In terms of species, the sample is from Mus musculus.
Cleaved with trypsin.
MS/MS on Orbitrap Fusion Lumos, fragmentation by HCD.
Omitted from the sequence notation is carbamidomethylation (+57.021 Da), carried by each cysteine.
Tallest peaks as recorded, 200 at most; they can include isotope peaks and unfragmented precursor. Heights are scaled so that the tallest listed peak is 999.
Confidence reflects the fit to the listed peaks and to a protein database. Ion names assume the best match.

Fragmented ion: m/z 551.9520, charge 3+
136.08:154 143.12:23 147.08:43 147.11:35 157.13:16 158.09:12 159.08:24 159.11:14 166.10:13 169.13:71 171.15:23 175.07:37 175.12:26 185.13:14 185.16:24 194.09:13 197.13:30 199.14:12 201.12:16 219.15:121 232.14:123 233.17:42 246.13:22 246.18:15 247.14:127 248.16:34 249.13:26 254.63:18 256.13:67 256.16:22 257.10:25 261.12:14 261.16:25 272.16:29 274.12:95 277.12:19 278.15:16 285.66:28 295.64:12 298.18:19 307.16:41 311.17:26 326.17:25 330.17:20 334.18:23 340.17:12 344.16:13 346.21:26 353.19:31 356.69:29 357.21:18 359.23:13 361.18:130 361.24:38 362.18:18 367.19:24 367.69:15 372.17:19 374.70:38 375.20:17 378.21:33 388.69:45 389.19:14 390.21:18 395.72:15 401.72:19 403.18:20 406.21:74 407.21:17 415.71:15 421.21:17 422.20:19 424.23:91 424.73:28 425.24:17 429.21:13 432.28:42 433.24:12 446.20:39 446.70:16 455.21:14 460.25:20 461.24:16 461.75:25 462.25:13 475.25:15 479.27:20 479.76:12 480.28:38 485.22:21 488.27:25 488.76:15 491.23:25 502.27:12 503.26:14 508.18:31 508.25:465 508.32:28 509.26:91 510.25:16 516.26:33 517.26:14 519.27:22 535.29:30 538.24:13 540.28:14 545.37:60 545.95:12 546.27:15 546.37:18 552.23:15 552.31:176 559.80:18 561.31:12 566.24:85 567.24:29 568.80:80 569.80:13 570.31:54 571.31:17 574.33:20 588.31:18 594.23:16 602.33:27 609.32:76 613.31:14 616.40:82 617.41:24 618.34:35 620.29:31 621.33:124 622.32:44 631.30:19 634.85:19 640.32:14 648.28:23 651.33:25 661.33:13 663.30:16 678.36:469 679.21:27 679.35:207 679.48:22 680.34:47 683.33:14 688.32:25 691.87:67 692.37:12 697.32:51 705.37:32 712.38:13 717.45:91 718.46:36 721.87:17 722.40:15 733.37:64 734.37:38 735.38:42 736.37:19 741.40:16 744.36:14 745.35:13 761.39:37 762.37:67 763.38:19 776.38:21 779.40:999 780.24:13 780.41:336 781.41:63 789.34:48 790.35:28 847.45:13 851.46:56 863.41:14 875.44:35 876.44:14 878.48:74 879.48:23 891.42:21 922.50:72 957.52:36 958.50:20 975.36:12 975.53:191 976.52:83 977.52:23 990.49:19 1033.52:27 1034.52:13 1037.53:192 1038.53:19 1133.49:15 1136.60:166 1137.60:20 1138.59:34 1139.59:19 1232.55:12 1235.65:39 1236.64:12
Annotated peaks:
m/z 136.08: imm Y
m/z 158.09: y1-NH3
m/z 159.08: internal TG
m/z 169.13: internal PV-CO
m/z 175.12: y1
m/z 197.13: internal PV
m/z 201.12: internal VT
m/z 232.14: y2
m/z 233.17: internal LF-CO
m/z 246.13: a2
m/z 254.63: y4++
m/z 261.12: internal YP
m/z 261.16: internal LF
m/z 272.16: internal TGL
m/z 274.12: b2
m/z 277.12: internal FE
m/z 298.18: internal PVT
m/z 311.17: y5++
m/z 340.17: b4++
m/z 344.16: y3-NH3
m/z 361.18: y3
m/z 362.18: y3 isotope
m/z 378.21: internal K[+114.0429]Y-CO
m/z 388.69: b5++
m/z 389.19: b5++ isotope
m/z 390.21: y7++
m/z 406.21: internal K[+114.0429]Y
m/z 407.21: internal K[+114.0429]Y isotope
m/z 479.27: y9-H2O++
m/z 479.76: y9-NH3++
m/z 488.27: y9++
m/z 488.76: b7++
m/z 491.23: y4-NH3
m/z 503.26: internal K[+114.0429]YP
m/z 508.25: y4
m/z 509.26: y4 isotope
m/z 516.26: b3
m/z 517.26: b3 isotope
m/z 545.95: prec-H2O+++
m/z 566.24: internal CK[+114.0429]Y
m/z 567.24: internal CK[+114.0429]Y isotope
m/z 569.80: y10++
m/z 602.33: internal K[+114.0429]YPV
m/z 621.33: y5
m/z 661.33: y6-NH3
m/z 678.36: y6
m/z 761.39: y7-H2O
m/z 762.37: y7-NH3
m/z 763.38: y7-NH3 isotope
m/z 776.38: b5
m/z 779.40: y7
m/z 780.41: y7 isotope
m/z 781.41: y7 2nd isotope
m/z 847.45: a6
m/z 875.44: b6
m/z 876.44: b6 isotope
m/z 878.48: y8
m/z 879.48: y8 isotope
m/z 957.52: y9-H2O
m/z 958.50: y9-NH3
m/z 975.53: y9
m/z 976.52: y9 isotope
m/z 1033.52: b8
m/z 1034.52: b8 isotope
m/z 1138.59: y10
m/z 1139.59: y10 isotope
Best hit: ICK[+114.0429]YPVTGLFEGR (99%)
PTMs: a diglycine remnant of ubiquitin on K3 | Chemical formula: C74H116N20O21S | Mass error: -0.2 ppm | Intensity explained: 52% | Organism: Mus musculus